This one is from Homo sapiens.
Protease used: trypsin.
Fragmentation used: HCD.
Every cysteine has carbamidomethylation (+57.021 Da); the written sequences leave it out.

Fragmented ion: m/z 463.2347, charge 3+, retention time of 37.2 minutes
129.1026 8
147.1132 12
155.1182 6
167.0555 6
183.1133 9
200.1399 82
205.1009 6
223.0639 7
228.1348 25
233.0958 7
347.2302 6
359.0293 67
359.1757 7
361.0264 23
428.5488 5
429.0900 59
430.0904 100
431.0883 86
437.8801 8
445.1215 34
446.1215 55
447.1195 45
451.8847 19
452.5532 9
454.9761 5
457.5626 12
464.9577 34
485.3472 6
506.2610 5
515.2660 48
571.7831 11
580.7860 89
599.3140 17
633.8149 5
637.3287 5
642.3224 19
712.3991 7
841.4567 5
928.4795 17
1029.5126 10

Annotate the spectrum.
147.1132 (y1 +K) | 347.2302 (y3 +TV) | 599.3140 (y5 +HN(+0.98)) | 712.3991 (y6 +I) | 928.4795 (y8 +SE) | 515.2660 (y9^2 +T) | 580.7860 (y10^2 +M) | 637.3287 (y11^2 +L) | 228.1348 (b2 +NL) | 359.1757 (b3 +M) | 129.1026 (y1-H2O) | 506.2610 (y9-H2O^2) | 571.7831 (y10-H2O^2) | 200.1399 (a2) | 457.5626 (precursor-NH3^3)

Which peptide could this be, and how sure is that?
NLMTSEIHN(+0.98)TVK (0.99)

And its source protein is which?
Centromere/kinetochore protein zw10 homolog (ZW10, O43264), residues 413 to 424.